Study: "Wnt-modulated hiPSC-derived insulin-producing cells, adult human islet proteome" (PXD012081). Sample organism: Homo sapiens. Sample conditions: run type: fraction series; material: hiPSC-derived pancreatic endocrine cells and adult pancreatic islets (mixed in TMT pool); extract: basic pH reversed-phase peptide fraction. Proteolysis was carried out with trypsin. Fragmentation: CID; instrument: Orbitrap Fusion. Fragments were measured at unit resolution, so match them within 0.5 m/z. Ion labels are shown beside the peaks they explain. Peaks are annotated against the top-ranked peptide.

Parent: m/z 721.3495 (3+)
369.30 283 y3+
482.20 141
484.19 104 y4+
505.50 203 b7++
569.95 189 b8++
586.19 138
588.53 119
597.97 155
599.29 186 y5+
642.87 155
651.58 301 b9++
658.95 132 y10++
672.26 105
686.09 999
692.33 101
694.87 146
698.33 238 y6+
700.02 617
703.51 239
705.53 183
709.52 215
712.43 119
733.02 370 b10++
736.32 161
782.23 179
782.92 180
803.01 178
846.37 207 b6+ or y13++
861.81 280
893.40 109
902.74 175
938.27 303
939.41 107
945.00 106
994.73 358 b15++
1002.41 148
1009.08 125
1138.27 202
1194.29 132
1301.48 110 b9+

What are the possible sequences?
1. [+229.1629]-ALGNNFYEYYVDDPPR (99%)